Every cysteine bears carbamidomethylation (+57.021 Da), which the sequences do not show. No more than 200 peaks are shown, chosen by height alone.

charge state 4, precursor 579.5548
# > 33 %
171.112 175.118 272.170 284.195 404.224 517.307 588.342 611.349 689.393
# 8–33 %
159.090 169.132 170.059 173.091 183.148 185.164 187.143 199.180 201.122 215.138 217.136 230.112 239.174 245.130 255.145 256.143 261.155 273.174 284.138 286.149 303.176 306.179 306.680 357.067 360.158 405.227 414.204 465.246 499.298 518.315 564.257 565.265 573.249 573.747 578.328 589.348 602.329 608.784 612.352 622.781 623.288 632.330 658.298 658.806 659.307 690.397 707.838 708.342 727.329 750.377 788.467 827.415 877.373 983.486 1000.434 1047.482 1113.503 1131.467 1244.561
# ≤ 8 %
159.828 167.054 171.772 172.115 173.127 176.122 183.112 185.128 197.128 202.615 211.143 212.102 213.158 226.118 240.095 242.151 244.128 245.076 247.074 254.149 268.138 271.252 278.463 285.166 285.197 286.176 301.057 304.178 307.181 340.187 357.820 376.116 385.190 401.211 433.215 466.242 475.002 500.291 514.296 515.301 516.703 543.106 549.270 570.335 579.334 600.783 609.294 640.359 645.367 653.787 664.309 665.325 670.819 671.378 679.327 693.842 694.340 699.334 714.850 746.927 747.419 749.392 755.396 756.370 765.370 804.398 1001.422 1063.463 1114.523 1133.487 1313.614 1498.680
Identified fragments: 404.224 [y3], 517.307 [y4], 689.393 [y6], 175.118 [y1], 588.342 [y5], 171.112 [b2], 284.195 [b3], 658.298 [b11++], 518.315 [y4 isotope], 303.176 [y2], 217.136 [int(LM-CO)], 405.227 [y3 isotope], 690.397 [y6 isotope], 589.348 [y5 isotope], 286.149 [y2-NH3], 173.091 [int(TA)], 708.342 [b12++ isotope], 185.164 [int(VL-CO)], 187.143 [int(LT-CO)], 499.298 [y4-H2O], 658.806 [b11++ isotope], 659.307 [b11++ 2nd isotope], 360.158 [int(LMD)], 788.467 [y7], 201.122 [int(VT)], 707.838 [b12++], 245.130 [int(LM)], 215.138 [int(LT)], 230.112 [int(TQ)], 197.128 [int(LT-H2O)], 671.378 [y6-H2O], 285.197 [b3 isotope], 376.116 [int(MDE)], 176.122 [y1 isotope], 173.127 [int(VT-CO)], 185.128 [int(AL)], 183.112 [int(VT-H2O)], 570.335 [y5-H2O], 600.783 [b10++], 286.176 [int(TAL)], 247.074 [int(MD)], 213.158 [int(VL)], 245.076 [int(DE)], 202.615 [y3++], 172.115 [b2 isotope], 212.102 [int(TQ-H2O)], 285.166 [y2-H2O]
Sequence: GILMDEFKHEDVLVTALTQR
Estimated confidence: firm, 99%
PTMs: none | Chemical formula: C102H167N27O32S | Theoretical neutral mass: 2314.1991 Da | Intensity explained: 49% | Bond coverage: 12 of 19 | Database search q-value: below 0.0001 | From protein: Rubrerythrin diiron-binding domain-containing protein (NITMOv2_0701, A0A0K2G951) | Organism: Nitrospira moscoviensis | Measured neutral mass: 2314.190 Da
Probable co-eluting peptide: RFEMYNDTVLGFNK, 3+, precursor 578.61. Ions: 261.155 [y2], 304.178 [b2], 433.215 [b3], 465.246 [y4], 564.257 [b4], 578.328 [y5]

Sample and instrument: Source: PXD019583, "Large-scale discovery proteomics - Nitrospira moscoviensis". This sample is of Nitrospira moscoviensis origin. The digest was prepared with trypsin. The mass spectrometer used for acquisition was Q Exactive.